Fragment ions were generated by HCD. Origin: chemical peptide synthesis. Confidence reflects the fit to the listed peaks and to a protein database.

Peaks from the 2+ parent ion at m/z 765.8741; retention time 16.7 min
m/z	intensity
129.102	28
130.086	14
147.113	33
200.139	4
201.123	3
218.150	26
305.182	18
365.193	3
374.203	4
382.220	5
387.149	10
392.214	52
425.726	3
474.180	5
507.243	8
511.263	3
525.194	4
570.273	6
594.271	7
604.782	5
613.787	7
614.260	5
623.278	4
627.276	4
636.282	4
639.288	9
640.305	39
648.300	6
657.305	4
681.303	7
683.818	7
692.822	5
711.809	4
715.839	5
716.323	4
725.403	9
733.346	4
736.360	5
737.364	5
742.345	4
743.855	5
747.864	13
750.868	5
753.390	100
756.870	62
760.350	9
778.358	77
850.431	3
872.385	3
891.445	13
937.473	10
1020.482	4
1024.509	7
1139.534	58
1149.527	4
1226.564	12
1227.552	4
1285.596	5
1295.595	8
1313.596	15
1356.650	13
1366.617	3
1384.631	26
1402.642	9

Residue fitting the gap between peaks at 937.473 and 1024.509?
The gap amounts to 87.036; the matching residue is serine (S) at residue mass 87.032.

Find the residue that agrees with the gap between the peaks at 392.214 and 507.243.
Observed 115.029, residue mass 115.027, matched to aspartate (D).

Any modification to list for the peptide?
Modifications to report: none.

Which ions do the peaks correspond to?
147.11 is y1, 218.15 is y2, 305.18 is y3, 392.21 is y4, 507.24 is y5, 594.27 is y6, 681.30 is y7, 778.36 is y8, 891.45 is y9, 1020.48 is y10, 1149.53 is y11, 737.36 is y14^2, 382.22 is b4, 511.26 is b5, 640.31 is b6, 753.39 is b7, 425.73 is b8^2, 937.47 is b9, 1024.51 is b10, 1139.53 is b11, 570.27 is b11^2, 1226.56 is b12, 613.79 is b12^2, 1313.60 is b13, 657.31 is b13^2, 1384.63 is b14, 692.82 is b14^2, 129.10 is y1-H2O, 130.09 is y1-NH3, 200.14 is y2-H2O, 201.12 is y2-NH3, 374.20 is y4-H2O, 760.35 is y8-H2O, 365.19 is b4-NH3, 623.28 is b6-NH3, 736.36 is b7-NH3, 604.78 is b12-H2O^2, 1295.60 is b13-H2O, 648.30 is b13-H2O^2, 1366.62 is b14-H2O, 683.82 is b14-H2O^2, 1285.60 is a13, 756.87 is prec-H2O^2, 387.15 is internal-PSSD, 474.18 is internal-PSSDS

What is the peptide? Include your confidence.
GPAREEIPSSDSSAK - very high, 99%

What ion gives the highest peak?
The ion b7 gives the peak at m/z 753.390; it corresponds to the first 7 residues (GPAREEI), charge 1+.

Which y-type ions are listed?
y1, y2, y3, y4, y5, y6, y7, y8, y9, y10, y11 and y14.

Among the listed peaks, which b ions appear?
b4, b5, b6, b7, b8, b9, b10, b11, b12, b13 and b14.

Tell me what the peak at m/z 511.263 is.
At m/z 511.263: b5, corresponding to the first 5 residues (GPARE), charge 1+.